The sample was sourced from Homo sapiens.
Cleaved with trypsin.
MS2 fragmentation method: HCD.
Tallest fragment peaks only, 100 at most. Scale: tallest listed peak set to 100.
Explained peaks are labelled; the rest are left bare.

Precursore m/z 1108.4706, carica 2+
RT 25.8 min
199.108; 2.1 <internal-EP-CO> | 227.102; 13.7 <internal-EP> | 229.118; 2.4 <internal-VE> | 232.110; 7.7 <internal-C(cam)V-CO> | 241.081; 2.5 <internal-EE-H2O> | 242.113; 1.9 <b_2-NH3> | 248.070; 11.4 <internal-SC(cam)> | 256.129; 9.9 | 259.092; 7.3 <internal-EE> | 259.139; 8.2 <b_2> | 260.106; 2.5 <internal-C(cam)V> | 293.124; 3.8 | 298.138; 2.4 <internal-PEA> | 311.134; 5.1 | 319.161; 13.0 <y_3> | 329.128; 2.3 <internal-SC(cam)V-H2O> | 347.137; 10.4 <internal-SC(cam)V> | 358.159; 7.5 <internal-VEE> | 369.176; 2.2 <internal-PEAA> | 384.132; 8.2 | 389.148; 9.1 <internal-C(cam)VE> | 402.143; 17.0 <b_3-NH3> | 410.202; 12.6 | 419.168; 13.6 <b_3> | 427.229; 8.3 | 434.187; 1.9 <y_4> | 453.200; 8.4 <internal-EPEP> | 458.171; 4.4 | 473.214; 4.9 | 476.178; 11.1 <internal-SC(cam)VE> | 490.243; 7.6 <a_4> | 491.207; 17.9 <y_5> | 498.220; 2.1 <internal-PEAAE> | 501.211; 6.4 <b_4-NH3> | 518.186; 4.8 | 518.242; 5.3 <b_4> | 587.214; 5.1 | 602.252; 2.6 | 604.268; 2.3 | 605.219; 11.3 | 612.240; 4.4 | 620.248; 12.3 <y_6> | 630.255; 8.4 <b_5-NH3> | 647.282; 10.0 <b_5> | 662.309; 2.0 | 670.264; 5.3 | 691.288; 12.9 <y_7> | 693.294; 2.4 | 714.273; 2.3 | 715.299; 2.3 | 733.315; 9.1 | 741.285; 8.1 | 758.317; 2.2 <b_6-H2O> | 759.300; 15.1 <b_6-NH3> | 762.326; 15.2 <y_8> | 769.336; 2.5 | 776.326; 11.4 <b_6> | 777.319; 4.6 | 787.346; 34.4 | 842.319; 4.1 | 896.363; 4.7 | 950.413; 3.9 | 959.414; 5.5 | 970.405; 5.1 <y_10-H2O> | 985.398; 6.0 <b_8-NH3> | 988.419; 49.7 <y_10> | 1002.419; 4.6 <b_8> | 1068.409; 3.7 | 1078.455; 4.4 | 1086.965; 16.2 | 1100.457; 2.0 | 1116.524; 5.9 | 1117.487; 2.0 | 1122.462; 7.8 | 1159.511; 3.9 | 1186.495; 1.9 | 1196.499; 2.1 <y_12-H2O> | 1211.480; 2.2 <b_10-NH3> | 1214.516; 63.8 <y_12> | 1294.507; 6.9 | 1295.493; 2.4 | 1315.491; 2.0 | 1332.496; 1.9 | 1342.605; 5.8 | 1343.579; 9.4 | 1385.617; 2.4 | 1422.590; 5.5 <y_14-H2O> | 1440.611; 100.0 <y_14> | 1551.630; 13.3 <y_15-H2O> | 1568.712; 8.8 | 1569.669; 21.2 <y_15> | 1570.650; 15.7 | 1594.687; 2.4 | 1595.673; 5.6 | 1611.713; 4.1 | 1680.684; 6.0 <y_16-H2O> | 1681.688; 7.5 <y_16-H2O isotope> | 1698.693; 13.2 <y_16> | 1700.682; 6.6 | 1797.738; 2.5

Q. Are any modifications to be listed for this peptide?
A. Yes, the peptide has carbamylation on the N-terminus and carbamidomethylation on C3.

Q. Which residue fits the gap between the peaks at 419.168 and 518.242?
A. gap=99.074; residue=valine (V); residue mass=99.068

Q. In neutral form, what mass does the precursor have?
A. 2214.927 Da, from (m/z − 1.00728) × 2.

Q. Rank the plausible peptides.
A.
1. (carb)-KSC(cam)VEEPEPEPEAAEGDGDK, 0.99

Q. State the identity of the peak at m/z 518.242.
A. The ion b_4 gives the peak at m/z 518.242; it corresponds to the first 4 residues (KSCV), charge 1+.

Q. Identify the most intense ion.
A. The ion y_14 gives the peak at m/z 1440.611; it corresponds to the last 14 residues (PEPEPEAAEGDGDK), charge 1+.